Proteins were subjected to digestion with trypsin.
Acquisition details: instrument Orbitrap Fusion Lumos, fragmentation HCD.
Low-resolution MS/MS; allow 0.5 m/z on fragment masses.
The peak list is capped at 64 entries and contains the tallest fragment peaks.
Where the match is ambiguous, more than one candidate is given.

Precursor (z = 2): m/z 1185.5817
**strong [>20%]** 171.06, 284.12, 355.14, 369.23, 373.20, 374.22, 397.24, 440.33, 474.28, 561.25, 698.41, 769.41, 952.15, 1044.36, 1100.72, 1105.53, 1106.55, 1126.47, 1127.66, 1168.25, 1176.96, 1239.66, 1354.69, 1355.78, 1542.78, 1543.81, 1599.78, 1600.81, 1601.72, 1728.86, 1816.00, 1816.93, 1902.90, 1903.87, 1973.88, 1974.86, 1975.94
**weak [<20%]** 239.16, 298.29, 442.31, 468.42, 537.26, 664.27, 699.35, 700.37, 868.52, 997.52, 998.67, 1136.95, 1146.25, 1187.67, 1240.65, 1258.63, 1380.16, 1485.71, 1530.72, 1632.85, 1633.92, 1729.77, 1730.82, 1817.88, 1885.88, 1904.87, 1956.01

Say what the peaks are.
373.20,y3
474.28,y4
561.25,y5
698.41,y6
769.41,y7
868.52,y8
997.52,y9
1126.47,y10
1239.66,y11
1354.69,y12
1485.71,y13
1542.78,y14
1599.78,y15
1728.86,y16
1816.00,y17
1902.90,y18
952.15,y18^2
1973.88,y19
1044.36,y20^2
1100.72,y21^2
171.06,b2
284.12,b3
397.24,b4
468.42,b5
355.14,y3-H2O
1885.88,y18-NH3
537.26,b6-H2O
440.33,a5
1176.96,prec-H2O^2
699.35,y6 M+1
1240.65,y11 M+1
1355.78,y12 M+1
1543.81,y14 M+1
1600.81,y15 M+1
1729.77,y16 M+1
1816.93,y17 M+1
1903.87,y18 M+1
1974.86,y19 M+1

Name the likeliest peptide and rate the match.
{"VALIASSEGGMDIEEVAHSTPEK": "99%"}